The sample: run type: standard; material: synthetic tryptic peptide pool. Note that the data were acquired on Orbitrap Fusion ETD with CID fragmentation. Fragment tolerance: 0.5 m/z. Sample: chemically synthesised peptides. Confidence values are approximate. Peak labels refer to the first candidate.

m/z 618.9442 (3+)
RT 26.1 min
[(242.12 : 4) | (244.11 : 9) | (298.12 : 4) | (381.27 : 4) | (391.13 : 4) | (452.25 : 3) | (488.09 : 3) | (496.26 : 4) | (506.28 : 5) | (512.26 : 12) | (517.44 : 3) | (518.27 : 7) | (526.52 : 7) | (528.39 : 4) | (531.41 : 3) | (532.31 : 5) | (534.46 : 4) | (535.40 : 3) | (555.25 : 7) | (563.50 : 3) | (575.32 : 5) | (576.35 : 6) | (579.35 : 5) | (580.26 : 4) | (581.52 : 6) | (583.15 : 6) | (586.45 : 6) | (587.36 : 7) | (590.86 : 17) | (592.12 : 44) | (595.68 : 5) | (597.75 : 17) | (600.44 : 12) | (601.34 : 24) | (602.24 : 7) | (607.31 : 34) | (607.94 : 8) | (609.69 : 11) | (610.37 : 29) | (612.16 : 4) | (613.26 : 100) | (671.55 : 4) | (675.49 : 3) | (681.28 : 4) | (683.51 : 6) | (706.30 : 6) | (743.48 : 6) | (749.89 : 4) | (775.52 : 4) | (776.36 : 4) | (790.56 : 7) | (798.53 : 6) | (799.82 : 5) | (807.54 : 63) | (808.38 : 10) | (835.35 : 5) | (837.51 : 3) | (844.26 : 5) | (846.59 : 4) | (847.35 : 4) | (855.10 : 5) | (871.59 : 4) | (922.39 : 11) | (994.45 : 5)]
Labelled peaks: 242.12 is b2, 381.27 is y3, 452.25 is y4, 576.35 is y9++, 613.26 is precursor-H2O+++, 681.28 is y6, 749.89 is y12++, 807.54 is y13++
Likeliest peptide: LQDEM[Oxidation]AFC[Carbamidomethyl]YTQAPHK
Confidence: near certain, 99%
Runners-up: none
Molecular formula: C80H119N21O26S2 | Backbone bonds with an ion: 6 of 14 | Observed mass: 1853.811 Da | Order not shown by the fragments: L1-Q2, E4-A6, F7-Y9, T10-Q11, P13-K15